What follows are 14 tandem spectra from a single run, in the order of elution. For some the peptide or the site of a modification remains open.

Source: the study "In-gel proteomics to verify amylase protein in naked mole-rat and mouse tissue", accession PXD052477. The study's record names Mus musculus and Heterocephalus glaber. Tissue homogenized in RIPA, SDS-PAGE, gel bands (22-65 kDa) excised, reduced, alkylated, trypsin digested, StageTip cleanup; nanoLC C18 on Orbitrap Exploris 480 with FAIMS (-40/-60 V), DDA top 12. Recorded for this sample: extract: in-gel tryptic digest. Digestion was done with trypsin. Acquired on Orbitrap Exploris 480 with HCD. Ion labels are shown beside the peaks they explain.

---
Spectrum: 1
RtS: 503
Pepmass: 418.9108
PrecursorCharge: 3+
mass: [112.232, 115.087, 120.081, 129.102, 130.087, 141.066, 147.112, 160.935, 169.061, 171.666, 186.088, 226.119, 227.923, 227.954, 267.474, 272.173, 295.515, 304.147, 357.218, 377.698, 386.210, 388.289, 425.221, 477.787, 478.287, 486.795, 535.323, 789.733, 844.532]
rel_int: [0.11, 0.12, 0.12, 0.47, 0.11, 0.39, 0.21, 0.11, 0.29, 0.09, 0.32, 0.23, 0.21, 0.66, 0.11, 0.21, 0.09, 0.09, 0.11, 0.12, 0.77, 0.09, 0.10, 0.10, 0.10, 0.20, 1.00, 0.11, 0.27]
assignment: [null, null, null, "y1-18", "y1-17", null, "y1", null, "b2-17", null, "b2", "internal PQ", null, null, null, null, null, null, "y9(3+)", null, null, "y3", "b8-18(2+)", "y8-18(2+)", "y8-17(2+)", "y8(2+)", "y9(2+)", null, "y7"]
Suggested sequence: ANPQAQKELKK
P(correct): 95%
Alternatives: none found

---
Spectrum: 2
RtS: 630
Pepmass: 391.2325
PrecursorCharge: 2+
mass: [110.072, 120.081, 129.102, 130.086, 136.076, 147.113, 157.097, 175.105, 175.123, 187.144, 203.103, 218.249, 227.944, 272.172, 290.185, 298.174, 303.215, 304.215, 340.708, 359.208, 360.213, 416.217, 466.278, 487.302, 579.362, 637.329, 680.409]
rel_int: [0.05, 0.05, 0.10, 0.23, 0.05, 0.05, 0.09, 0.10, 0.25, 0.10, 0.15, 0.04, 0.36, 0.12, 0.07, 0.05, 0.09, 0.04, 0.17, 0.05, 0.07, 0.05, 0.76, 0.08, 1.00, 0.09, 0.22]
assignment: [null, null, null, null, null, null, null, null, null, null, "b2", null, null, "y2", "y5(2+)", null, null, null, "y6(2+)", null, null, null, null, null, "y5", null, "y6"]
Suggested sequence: TTPLPPR
P(correct): 30%
Alternatives: none found

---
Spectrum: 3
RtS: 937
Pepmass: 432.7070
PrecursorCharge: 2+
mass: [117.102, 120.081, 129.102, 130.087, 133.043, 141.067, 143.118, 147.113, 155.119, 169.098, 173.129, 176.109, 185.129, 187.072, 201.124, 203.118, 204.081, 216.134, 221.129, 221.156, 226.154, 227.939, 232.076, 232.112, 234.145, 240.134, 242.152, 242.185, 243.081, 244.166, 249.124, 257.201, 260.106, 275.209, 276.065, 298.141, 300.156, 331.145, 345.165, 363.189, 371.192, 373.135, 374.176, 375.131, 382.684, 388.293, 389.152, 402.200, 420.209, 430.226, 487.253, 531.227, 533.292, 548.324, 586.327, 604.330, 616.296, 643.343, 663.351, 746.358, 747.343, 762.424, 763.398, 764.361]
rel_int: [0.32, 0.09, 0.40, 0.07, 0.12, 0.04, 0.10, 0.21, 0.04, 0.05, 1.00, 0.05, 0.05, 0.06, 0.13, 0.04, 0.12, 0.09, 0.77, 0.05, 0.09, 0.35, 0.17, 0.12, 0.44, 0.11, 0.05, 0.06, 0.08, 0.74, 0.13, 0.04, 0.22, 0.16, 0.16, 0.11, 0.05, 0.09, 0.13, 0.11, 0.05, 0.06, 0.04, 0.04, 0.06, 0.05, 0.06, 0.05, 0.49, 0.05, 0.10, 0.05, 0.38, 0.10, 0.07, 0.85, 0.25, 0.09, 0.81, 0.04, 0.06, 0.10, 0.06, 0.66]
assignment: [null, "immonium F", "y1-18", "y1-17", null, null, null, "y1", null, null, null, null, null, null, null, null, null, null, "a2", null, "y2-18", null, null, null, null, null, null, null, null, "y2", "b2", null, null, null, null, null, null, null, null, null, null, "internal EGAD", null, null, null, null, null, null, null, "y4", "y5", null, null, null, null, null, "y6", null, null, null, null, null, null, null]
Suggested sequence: TFEGADPK
P(correct): 70%
Alternatives: none found

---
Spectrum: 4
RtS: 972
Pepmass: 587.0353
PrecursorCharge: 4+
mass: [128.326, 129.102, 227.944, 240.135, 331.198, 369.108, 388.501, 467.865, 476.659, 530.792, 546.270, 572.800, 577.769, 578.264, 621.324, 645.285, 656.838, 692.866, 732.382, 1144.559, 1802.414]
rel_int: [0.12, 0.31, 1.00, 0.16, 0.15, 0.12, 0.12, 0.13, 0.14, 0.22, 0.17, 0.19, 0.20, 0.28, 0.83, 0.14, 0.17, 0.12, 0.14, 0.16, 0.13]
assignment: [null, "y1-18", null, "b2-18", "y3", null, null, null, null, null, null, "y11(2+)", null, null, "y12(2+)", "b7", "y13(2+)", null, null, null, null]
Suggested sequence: KEGDGSATTDAAPATSPKAEEPSK
P(correct): 60%
Alternatives: none found

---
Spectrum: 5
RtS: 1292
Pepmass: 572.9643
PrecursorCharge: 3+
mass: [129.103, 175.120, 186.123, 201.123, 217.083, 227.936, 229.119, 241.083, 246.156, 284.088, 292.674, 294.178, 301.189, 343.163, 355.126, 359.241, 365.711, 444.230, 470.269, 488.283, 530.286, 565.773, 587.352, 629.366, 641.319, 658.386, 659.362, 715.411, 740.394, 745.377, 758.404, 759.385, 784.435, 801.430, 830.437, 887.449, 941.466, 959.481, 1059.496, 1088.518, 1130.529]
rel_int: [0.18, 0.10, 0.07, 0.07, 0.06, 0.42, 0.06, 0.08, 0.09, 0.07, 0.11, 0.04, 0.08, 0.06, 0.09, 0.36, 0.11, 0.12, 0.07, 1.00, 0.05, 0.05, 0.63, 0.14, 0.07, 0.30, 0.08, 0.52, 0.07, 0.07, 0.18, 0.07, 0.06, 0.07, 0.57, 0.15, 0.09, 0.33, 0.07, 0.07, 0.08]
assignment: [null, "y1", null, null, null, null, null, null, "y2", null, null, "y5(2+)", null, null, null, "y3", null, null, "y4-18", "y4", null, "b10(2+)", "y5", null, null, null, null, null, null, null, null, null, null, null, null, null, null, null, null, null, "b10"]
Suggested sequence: RYPSQPQGDTVELAR
P(correct): 45%
Alternatives: none found

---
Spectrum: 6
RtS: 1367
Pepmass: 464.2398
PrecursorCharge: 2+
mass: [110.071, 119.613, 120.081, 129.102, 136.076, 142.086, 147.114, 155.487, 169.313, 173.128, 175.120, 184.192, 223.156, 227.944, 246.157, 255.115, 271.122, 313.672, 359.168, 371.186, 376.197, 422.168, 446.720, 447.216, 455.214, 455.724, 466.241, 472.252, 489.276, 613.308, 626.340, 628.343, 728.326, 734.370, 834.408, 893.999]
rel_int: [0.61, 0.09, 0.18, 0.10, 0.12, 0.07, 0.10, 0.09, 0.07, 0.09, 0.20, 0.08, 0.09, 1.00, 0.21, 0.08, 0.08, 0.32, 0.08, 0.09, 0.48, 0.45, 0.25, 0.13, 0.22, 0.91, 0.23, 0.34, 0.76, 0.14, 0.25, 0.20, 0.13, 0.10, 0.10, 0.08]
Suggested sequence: unidentified

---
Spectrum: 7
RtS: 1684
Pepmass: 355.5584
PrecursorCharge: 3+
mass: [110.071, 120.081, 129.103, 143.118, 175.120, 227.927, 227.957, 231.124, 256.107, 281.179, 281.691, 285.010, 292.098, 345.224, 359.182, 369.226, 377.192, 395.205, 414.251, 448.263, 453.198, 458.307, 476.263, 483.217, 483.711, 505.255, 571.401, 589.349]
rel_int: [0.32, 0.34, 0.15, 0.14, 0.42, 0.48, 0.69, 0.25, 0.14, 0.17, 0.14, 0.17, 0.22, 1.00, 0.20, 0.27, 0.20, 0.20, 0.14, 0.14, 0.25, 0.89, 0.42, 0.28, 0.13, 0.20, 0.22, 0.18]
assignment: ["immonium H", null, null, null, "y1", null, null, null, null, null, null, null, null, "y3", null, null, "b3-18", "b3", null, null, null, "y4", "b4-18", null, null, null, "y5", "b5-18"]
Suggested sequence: EKHVLLGLR
P(correct): 95%
Alternatives: none found

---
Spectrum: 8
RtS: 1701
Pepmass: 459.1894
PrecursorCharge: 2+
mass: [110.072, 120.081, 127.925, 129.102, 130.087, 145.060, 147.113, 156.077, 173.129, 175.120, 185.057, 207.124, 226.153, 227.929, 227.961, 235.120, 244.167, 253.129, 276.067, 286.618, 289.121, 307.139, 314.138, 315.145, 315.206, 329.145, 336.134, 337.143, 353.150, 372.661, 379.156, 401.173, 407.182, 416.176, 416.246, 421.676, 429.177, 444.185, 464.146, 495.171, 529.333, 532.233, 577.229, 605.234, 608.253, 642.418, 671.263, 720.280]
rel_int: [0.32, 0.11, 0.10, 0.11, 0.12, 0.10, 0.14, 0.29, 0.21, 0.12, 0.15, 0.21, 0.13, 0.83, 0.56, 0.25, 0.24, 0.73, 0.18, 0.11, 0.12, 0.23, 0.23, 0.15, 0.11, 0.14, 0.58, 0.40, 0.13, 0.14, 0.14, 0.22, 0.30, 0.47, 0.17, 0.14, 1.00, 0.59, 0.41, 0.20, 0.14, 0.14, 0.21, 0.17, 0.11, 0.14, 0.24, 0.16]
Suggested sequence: none found

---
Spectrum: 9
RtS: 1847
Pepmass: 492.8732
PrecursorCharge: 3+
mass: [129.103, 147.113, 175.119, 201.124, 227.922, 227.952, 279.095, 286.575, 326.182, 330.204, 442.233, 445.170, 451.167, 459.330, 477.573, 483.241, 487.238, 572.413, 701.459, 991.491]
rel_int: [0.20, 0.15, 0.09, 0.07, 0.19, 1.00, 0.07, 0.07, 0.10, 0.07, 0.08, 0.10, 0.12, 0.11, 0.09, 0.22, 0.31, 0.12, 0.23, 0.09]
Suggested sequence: unknown

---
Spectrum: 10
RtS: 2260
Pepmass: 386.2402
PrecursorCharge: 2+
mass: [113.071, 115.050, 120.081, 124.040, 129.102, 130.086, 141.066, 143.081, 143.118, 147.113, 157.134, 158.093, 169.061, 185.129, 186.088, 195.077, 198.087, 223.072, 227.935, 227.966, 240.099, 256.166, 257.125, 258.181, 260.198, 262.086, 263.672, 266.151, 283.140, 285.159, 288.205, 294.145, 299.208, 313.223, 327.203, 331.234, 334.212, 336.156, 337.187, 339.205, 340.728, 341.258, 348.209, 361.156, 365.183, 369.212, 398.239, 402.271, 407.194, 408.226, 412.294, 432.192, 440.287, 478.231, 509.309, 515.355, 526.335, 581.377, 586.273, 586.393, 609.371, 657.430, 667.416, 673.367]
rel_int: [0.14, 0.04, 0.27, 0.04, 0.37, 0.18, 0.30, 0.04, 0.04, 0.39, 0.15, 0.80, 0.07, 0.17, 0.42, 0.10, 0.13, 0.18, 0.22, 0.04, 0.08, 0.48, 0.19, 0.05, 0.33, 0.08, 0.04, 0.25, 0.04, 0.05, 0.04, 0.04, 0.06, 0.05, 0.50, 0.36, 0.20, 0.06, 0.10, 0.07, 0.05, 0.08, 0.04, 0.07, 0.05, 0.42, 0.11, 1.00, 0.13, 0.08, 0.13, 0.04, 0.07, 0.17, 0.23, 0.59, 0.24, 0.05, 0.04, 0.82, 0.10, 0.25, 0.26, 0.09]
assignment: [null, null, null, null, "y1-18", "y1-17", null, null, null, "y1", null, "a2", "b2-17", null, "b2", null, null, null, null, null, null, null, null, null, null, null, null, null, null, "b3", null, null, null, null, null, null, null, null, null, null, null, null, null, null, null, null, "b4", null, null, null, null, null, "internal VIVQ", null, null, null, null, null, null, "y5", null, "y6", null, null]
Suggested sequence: NAVIVQK
P(correct): 65%
Alternatives: none found

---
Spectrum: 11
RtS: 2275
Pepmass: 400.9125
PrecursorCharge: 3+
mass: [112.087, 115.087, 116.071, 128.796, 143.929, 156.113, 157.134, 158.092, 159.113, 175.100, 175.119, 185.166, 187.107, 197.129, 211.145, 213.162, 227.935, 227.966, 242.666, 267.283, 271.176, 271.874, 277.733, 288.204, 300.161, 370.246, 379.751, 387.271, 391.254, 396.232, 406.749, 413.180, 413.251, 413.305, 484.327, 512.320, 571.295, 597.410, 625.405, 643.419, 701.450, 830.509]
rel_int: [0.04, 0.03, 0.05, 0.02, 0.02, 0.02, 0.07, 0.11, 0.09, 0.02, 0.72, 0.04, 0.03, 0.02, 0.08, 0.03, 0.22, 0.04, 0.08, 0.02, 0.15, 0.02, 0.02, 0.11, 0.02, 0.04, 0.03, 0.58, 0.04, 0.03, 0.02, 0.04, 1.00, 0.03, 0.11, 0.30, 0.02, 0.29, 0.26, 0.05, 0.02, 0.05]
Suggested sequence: unidentified

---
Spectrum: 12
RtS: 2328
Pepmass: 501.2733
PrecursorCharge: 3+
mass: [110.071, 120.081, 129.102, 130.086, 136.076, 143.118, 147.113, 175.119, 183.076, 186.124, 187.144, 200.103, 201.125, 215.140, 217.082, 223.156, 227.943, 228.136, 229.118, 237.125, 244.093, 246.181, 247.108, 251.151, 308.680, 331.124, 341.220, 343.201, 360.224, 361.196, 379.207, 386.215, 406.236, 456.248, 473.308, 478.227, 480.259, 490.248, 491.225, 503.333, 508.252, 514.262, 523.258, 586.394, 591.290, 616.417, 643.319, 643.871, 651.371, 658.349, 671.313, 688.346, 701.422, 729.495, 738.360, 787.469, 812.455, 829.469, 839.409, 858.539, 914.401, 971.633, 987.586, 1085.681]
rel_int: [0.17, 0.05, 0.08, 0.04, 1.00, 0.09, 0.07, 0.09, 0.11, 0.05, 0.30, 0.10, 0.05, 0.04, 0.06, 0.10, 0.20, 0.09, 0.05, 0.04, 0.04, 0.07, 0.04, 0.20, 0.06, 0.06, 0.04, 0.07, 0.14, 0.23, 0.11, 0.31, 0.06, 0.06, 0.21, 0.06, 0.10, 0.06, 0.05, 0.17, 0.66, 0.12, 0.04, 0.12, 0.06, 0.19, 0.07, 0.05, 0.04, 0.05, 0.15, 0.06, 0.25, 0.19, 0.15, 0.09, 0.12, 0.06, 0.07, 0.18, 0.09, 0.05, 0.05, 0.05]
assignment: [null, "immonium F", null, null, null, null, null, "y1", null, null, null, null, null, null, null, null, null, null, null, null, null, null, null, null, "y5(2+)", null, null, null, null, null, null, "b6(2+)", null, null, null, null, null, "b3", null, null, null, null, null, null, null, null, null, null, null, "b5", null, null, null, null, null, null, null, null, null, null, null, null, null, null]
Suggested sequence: RFWPAIDDGLRR
P(correct): 40%
Alternatives: none found
Likely also present: HLQEYQDLLNVK, 3+, precursor 500.60. Ions: y1 at 147.113; y2 at 246.181; b2 at 251.151; y3 at 360.224; b3 at 379.207; y4 at 473.308; b4 at 508.252; y5 at 586.394; b5 at 671.313; y6 at 701.422; b7 at 914.401

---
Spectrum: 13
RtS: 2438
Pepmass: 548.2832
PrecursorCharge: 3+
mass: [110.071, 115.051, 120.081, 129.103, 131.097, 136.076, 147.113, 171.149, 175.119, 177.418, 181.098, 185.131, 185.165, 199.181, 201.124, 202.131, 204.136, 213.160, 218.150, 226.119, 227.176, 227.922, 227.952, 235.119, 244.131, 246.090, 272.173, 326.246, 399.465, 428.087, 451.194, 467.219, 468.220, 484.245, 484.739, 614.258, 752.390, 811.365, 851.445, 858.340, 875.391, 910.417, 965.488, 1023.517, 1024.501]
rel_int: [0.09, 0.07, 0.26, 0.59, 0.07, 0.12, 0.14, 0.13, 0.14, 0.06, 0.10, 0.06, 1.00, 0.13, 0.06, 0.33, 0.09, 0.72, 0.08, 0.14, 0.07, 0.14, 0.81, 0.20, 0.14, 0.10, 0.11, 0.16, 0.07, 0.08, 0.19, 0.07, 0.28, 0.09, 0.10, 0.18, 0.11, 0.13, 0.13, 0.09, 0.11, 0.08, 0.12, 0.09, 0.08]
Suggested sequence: unidentified

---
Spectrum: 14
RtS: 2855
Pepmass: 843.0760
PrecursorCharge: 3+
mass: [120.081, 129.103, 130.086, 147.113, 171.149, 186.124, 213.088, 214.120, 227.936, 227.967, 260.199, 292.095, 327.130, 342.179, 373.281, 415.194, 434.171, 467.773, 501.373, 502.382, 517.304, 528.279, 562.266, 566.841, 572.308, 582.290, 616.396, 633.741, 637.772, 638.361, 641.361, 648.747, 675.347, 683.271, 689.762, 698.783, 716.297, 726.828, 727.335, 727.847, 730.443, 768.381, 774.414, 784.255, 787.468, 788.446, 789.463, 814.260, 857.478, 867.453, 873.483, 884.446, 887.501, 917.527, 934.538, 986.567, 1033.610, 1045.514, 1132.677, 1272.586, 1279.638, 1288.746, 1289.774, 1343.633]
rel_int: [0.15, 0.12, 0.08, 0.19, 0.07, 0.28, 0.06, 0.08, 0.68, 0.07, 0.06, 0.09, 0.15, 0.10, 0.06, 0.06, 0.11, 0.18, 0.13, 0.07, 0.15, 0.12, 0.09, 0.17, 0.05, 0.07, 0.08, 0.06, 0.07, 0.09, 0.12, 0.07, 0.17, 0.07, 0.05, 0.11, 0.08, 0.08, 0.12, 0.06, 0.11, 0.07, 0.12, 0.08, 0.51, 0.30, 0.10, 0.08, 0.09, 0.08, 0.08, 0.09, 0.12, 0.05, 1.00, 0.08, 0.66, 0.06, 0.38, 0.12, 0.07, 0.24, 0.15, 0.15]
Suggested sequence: not identified